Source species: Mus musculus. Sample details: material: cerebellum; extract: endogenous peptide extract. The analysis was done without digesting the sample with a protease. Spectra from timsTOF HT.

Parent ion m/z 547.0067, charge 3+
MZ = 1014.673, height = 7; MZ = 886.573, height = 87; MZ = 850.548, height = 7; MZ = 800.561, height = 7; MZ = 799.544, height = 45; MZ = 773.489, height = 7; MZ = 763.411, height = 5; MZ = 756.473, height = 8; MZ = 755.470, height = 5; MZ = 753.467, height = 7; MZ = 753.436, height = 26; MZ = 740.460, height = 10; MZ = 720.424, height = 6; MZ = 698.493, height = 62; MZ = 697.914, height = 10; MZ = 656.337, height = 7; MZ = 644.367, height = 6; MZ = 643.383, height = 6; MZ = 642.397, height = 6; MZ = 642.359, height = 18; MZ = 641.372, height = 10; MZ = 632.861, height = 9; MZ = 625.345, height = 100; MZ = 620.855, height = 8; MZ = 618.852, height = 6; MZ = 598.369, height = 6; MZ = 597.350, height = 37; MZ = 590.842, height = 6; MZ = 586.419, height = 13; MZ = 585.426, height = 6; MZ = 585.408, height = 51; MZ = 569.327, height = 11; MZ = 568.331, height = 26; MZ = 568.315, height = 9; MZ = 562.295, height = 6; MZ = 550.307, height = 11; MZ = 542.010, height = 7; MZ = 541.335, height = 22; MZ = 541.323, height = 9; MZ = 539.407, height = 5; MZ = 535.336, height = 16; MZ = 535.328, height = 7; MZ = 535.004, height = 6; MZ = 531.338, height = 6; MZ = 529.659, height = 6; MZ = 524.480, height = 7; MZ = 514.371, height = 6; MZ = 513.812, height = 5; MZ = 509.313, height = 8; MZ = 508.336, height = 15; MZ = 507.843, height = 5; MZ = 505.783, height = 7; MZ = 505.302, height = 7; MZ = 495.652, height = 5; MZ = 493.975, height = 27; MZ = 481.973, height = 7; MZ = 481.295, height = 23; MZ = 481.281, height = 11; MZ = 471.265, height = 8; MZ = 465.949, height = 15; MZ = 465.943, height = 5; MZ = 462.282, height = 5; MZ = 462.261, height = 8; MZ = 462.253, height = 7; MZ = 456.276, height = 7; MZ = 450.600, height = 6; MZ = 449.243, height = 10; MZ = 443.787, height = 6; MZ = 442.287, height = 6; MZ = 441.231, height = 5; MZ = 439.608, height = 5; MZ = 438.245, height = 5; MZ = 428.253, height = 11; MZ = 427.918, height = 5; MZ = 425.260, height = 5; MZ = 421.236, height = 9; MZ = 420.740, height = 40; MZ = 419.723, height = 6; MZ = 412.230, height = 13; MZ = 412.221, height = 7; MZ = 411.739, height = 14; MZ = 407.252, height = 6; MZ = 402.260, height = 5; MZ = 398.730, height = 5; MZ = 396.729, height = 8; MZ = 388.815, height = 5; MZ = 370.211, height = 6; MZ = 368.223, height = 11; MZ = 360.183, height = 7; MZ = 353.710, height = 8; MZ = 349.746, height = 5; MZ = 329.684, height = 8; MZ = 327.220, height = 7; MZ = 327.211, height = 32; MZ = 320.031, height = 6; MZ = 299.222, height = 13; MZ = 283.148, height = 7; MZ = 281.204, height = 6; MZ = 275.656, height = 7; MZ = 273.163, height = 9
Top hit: RGLPGSGKSTLARLIL
Confidence in the match: 0.99
Next best: none
Monoisotopic mass: 1637.9941 Da; Precursor mass error: +2.6 ppm; Share of listed intensity explained: 54%; Bond coverage: 11 of 15; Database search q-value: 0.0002; From protein: 2',3'-cyclic-nucleotide 3'-phosphodiesterase (Cnp, P16330); Location: 56-71; Protein's organism: Mus musculus; Neutral mass: 1637.998 Da; Order not shown by the fragments: R1-L3, P4-G5
Assigned peaks: {"y4": 514.371, "y5": 585.408, "y6": 698.493, "y6++": 349.746, "y7": 799.544, "y8": 886.573, "y8++": 443.787, "y9": 1014.673, "y9++": 507.843, "b3": 327.211, "b5": 481.295, "b6": 568.315, "b7": 625.345, "b8": 753.436, "b9++": 420.740, "b10++": 471.265, "b13++": 641.372, "b14++": 697.914, "b6-H2O": 550.307, "b6-H2O++": 275.656, "b8-H2O++": 368.223, "b9-H2O++": 411.739, "b9-NH3++": 412.221, "b10-H2O++": 462.253, "b13-NH3++": 632.861, "a3": 299.222, "a7": 597.350, "parent-NH3+++": 541.335}